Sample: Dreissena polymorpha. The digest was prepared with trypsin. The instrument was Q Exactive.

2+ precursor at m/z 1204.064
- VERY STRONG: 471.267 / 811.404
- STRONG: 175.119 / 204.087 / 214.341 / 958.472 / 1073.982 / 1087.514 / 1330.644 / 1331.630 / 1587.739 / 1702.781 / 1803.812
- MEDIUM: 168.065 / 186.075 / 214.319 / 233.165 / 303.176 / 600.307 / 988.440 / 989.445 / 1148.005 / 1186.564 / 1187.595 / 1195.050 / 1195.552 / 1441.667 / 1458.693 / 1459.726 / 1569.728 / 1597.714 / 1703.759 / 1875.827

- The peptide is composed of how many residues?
  The peptide is 21 residues long.

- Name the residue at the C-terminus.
  R = arginine.

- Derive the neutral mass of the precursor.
  Multiplying (m/z − 1.00728) by 2 gives a neutral mass of 2406.113 Da.

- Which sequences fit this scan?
  IFGNTATDEQKDEFPNEPAQR, probability 99%

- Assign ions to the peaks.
  175.119 → y1
303.176 → y2
471.267 → y4
600.307 → y5
811.404 → y7
958.472 → y8
1087.514 → y9
1330.644 → y11
1458.693 → y12
1587.739 → y13
1803.812 → y15
1073.982 → y19++
1441.667 → y12-NH3
1569.728 → y13-H2O
233.165 → a2
1195.050 → precursor-H2O++
1195.552 → precursor-NH3++